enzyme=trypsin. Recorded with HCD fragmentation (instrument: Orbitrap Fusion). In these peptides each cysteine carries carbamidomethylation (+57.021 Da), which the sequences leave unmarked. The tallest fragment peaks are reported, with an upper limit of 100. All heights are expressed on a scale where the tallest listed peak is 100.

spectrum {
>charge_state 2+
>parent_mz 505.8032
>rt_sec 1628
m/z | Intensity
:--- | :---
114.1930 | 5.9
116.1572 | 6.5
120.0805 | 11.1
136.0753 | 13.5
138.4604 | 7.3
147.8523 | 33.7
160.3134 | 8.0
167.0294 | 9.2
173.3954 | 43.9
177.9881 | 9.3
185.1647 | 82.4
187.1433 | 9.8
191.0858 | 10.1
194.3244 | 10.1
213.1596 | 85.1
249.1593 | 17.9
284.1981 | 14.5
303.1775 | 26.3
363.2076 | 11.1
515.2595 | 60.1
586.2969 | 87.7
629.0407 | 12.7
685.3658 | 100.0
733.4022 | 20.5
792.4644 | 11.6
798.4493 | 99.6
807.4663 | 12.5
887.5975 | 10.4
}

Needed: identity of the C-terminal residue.
Arginine [R].

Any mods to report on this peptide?
None to report.

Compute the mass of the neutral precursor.
1009.592 Da, which is the difference m/z − 1.00728 multiplied by 2.

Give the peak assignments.
y3 at 303.1775, y5 at 515.2595, y6 at 586.2969, y7 at 685.3658, y8 at 798.4493, b2 at 213.1596, a2 at 185.1647, int. IVA at 284.1981

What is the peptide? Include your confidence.
LVIVAPDAGR
Assignment confidence: 99%

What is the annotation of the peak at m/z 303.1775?
Assignment for m/z 303.1775: y3, i.e. the last 3 residues (AGR), charge 1+.

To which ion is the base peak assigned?
At m/z 685.3658 the ion is y7, which denotes the last 7 residues (VAPDAGR), charge 1+.

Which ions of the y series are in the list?
y3, y5, y6, y7 and y8.

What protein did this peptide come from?
Ribose-phosphate pyrophosphokinase (prs, A0A0D8FVT9), residues 168 to 177.